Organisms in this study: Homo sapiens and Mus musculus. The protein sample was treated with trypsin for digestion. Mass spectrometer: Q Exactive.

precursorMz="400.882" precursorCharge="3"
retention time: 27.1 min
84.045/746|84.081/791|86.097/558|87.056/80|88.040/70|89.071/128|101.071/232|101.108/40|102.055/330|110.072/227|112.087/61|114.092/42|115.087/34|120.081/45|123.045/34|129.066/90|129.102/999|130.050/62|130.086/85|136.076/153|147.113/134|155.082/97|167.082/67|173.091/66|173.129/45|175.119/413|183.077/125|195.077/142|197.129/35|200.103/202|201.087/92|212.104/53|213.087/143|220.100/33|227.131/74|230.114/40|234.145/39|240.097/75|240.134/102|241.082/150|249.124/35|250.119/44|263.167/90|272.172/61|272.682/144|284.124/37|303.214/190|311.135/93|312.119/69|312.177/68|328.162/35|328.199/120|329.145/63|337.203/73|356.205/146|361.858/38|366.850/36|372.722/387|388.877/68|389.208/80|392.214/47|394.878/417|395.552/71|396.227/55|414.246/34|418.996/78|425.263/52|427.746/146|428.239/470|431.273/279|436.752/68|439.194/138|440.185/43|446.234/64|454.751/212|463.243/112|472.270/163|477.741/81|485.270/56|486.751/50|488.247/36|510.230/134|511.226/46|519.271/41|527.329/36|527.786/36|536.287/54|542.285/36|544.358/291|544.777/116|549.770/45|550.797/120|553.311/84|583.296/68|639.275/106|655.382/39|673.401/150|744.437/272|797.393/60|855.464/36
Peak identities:
y1: 175.119
y2: 303.214
y3: 431.273
y4: 544.358
y4++: 272.682
y5: 673.401
y5++: 337.203
y6: 744.437
y6++: 372.722
y7++: 436.752
y8++: 472.270
b3: 329.145
y3-NH3: 414.246
y4-NH3: 527.329
y5-H2O++: 328.199
y7-NH3: 855.464
y7-H2O++: 427.746
y7-NH3++: 428.239
y9-H2O++: 527.786
b2-H2O: 240.097
b2-NH3: 241.082
b3-H2O: 311.135
b3-NH3: 312.119
b4-H2O: 439.194
b5-H2O: 510.230
b6-H2O: 639.275
a1: 101.071
a2: 230.114
precursor-H2O+++: 394.878
EA-CO internal: 173.091
EA-H2O internal: 183.077
AQ internal: 200.103
EA internal: 201.087
imm(E-H2O): 84.045
imm(K-NH3): 84.081
imm(L/I): 86.097
imm(K): 101.108
imm(E): 102.055
imm(R-NH3): 112.087
Candidate: QEAQAELQKR - very high, 99%
Modifications: none | Elemental formula: C49H85N17O18 | Theoretical neutral mass: 1199.6258 Da | Explained intensity: 59% | Backbone bonds with an ion: 8 of 9 | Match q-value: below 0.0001 | Precursor neutral mass: 1199.624 Da | Order not fixed by the main ion series: Q1-E2